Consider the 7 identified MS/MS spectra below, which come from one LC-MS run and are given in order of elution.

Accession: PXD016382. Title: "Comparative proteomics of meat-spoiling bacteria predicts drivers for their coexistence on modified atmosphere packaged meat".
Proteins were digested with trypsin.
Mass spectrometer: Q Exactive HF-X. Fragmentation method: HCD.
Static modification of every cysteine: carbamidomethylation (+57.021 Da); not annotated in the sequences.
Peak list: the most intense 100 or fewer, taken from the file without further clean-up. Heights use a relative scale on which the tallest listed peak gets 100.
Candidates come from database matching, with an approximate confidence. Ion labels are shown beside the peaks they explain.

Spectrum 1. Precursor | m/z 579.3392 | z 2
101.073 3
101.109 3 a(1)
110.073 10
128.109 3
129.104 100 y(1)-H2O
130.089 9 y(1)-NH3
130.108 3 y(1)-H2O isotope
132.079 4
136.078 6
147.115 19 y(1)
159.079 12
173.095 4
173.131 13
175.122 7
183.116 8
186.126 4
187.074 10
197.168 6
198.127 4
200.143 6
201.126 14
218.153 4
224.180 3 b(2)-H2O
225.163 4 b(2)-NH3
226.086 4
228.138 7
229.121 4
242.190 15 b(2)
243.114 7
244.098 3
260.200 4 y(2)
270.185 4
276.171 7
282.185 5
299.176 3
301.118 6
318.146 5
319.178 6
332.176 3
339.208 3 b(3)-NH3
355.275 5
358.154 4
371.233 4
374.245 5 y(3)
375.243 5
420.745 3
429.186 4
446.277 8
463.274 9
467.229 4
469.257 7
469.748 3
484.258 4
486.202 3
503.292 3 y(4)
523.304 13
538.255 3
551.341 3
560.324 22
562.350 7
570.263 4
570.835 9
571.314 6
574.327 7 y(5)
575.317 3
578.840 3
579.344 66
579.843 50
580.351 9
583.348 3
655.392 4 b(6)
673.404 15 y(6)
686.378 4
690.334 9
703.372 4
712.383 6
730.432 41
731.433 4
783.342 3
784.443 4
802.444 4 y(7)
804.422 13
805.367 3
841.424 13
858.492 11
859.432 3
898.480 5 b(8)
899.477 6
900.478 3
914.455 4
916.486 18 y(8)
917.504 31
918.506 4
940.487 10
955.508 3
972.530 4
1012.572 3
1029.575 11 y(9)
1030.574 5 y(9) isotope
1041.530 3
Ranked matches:
* KLNEVAENLK (90%)
Chemical formula: C50H88N14O17
Mass error: +16.1 ppm
Neutral mass: 1156.664 Da
Order not fixed by the main ion series: none
Further peaks fit a co-eluting peptide: DANQGINAVTR/2 at m/z 579.81, with 175.122 = y(1) | 187.074 = b(2) | 276.171 = y(2) | 301.118 = b(3) | 375.243 = y(3) | 446.277 = y(4) | 486.202 = b(5) | 560.324 = y(5) | 730.432 = y(7) | 858.492 = y(8) | 972.530 = y(9)

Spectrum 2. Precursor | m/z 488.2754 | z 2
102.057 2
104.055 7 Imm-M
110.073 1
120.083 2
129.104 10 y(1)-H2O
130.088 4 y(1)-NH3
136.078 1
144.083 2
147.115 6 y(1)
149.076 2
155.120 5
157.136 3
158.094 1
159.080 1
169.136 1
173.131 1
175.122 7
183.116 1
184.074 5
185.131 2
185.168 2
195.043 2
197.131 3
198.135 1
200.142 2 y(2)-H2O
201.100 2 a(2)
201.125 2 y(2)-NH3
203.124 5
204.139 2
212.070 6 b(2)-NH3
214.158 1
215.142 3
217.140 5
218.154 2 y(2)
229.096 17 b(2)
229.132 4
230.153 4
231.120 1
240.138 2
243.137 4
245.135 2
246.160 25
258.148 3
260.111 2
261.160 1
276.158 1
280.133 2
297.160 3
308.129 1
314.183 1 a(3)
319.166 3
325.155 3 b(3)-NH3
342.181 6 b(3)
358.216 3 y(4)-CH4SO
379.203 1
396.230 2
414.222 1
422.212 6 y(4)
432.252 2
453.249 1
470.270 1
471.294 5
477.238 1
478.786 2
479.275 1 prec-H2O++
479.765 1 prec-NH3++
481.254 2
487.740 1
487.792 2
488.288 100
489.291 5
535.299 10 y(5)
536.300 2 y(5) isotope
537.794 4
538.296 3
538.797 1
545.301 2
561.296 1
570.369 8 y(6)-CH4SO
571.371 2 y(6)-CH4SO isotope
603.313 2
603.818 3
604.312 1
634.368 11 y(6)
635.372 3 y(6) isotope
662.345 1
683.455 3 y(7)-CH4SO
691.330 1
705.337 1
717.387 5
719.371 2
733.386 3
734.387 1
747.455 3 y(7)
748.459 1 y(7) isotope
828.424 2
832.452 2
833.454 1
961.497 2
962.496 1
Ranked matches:
* NNIVLGM(ox)AK (99%)
Chemical formula: C41H74N12O13S
Mass error: +14.7 ppm
Neutral mass: 974.536 Da
Order not fixed by the main ion series: G6-M7
Further peaks fit a co-eluting peptide: MQGVEIGDK/2 at m/z 488.75, with 260.111 = b(2) | 319.166 = y(3) | 432.252 = y(4) | 561.296 = y(5) | 717.387 = y(7)

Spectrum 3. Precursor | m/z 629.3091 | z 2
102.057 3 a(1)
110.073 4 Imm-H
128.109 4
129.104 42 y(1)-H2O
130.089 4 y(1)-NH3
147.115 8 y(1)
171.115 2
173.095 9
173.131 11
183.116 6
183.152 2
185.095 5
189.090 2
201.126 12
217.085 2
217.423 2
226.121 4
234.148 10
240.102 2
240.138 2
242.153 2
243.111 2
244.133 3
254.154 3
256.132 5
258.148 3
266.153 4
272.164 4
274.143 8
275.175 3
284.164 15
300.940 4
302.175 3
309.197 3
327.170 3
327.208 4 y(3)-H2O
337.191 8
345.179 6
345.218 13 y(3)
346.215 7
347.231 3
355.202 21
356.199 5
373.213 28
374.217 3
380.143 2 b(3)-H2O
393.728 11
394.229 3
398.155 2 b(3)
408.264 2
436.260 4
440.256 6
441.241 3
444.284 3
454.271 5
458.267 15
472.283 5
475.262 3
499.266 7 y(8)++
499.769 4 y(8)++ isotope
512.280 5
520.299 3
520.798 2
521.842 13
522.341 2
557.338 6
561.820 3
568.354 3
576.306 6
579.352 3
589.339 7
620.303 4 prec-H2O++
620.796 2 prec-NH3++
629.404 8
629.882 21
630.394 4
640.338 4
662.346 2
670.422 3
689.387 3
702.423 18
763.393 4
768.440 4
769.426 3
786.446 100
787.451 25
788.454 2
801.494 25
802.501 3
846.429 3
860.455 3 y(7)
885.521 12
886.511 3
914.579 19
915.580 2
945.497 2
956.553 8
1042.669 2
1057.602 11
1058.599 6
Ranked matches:
* EMHEVTWPTK (90%)
Chemical formula: C56H84N14O17S
Mass error: +14.1 ppm
Neutral mass: 1256.604 Da
Order not fixed by the main ion series: E1-M2, E4-W7, P8-T9
Further peaks fit a co-eluting peptide: VTTAVPLTEAQK/2 at m/z 629.37, with 201.126 = b(2) | 275.175 = y(2) | 302.175 = b(3) | 346.215 = y(3) | 373.213 = b(4) | 472.283 = b(5) | 576.306 = y(5) | 689.387 = y(6) | 786.446 = y(7) | 885.521 = y(8) | 956.553 = y(9) | 1057.602 = y(10)

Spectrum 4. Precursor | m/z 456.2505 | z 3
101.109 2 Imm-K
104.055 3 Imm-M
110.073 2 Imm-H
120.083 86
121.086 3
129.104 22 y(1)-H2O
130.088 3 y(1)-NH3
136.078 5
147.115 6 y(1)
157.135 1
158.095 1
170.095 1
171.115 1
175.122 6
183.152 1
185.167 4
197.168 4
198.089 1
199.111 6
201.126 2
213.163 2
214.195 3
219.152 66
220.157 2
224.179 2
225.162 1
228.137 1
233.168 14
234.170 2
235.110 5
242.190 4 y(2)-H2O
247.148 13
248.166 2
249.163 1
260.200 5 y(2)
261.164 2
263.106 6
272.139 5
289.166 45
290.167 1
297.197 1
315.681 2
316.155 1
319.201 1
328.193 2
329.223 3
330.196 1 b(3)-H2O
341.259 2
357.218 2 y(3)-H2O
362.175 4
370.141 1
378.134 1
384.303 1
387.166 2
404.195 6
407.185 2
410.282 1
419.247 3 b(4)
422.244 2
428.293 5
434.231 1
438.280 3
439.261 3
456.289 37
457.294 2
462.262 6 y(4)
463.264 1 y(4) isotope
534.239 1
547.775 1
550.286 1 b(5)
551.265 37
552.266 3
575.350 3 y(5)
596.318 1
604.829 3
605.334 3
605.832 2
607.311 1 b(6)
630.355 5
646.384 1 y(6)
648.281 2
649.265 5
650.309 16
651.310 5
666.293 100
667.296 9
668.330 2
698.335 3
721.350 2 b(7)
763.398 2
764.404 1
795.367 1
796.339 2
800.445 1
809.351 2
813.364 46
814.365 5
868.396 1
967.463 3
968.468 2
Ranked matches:
* HPIAMGNAISDLK (90%)
Chemical formula: C59H99N17O18S
Mass error: +16.2 ppm
Neutral mass: 1365.730 Da
Order not fixed by the main ion series: H1-A4, S10-D11
Further peaks fit a co-eluting peptide: VFDFDNR/2 at m/z 456.72, with 175.122 = y(1) | 247.148 = b(2) | 289.166 = y(2) | 362.175 = b(3) | 404.195 = y(3) | 551.265 = y(4) | 666.293 = y(5) | 813.364 = y(6)

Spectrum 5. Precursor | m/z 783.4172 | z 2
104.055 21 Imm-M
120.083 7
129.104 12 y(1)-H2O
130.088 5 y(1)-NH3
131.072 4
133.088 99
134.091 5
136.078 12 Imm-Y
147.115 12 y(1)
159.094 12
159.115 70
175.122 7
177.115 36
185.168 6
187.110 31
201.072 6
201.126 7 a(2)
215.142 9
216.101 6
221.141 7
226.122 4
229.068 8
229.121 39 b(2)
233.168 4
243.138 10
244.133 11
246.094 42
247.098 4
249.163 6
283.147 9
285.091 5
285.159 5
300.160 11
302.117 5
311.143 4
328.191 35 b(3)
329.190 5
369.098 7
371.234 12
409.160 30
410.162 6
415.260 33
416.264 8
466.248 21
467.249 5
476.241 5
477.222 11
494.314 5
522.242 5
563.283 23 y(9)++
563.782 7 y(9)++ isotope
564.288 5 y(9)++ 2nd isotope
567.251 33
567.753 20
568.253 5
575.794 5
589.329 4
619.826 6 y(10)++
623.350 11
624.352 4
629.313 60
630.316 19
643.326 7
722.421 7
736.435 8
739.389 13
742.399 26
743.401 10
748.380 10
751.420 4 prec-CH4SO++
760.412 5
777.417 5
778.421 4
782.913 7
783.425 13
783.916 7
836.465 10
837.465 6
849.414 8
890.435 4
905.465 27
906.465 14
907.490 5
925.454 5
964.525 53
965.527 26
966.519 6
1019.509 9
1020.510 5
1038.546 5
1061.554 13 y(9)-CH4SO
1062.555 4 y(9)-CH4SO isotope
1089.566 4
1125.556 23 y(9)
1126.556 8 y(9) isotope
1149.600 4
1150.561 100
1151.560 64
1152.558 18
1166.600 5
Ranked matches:
* VEVLPYHTM(ox)GLYK (90%)
Chemical formula: C73H112N16O20S
Mass error: +15.3 ppm
Neutral mass: 1564.820 Da
Order not fixed by the main ion series: V1-E2, P5-Y12

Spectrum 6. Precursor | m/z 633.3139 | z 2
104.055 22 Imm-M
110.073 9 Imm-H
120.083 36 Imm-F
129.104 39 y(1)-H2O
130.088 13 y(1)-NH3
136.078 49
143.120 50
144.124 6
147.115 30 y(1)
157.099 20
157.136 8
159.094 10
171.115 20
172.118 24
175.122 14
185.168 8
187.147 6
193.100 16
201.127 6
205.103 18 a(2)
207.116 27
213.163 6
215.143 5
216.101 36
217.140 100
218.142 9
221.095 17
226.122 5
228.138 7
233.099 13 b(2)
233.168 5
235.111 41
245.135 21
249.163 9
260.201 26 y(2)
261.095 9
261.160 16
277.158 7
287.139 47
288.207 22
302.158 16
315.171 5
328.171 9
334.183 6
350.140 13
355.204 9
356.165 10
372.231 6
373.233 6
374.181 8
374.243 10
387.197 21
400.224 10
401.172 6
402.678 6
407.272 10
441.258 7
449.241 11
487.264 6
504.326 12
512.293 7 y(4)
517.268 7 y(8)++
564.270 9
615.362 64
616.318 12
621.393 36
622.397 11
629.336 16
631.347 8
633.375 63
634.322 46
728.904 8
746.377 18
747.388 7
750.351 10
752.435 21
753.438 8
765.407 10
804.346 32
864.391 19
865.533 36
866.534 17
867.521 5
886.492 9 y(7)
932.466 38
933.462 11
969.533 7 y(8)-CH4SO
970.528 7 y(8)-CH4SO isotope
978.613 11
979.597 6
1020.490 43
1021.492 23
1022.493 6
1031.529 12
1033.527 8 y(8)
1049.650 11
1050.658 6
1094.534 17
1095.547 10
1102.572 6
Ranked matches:
* TMM(ox)FNIHDLK (90%)
Chemical formula: C55H88N14O16S2
Mass error: +14.9 ppm
Neutral mass: 1264.613 Da
Order not fixed by the main ion series: T1-M2, F4-I6, H7-D8
Further peaks fit a co-eluting peptide: TNAILMPHVIR/2 at m/z 632.87, with 175.122 = y(1) | 216.101 = b(2) | 287.139 = b(3) | 288.207 = y(2) | 400.224 = b(4) | 621.393 = y(5) | 752.435 = y(6) | 1049.650 = y(9)

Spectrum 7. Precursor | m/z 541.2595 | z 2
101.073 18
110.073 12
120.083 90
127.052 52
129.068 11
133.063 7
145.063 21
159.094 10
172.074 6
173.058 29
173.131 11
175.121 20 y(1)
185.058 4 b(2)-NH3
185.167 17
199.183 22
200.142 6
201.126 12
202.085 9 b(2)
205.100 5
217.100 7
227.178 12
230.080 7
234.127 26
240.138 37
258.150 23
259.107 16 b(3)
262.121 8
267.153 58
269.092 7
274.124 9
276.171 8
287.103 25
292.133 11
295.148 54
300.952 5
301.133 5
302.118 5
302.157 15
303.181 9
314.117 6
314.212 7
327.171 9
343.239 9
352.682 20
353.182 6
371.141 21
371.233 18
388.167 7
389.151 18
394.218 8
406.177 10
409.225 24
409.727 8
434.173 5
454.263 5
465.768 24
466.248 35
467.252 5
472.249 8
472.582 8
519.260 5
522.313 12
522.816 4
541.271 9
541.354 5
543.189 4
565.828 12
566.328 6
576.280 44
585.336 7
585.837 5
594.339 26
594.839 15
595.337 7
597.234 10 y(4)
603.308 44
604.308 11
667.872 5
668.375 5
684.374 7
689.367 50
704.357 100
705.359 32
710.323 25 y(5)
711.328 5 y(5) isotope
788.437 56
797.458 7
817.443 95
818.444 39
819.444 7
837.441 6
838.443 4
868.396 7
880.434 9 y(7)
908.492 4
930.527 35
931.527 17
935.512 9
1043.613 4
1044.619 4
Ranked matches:
* SNGILCMMR (90%)
Chemical formula: C42H76N14O13S3
Mass error: +15.3 ppm
Neutral mass: 1080.504 Da
Order not fixed by the main ion series: S1-N2, C6-M8
Further peaks fit a co-eluting peptide: GDNFGSLIITHYQR/3 at m/z 540.95, with 173.058 = b(2) | 287.103 = b(3) | 303.181 = y(2) | 434.173 = b(4) | 466.248 = y(3) | 603.308 = y(4) | 704.357 = y(5) | 817.443 = y(6) | 930.527 = y(7) | 1043.613 = y(8)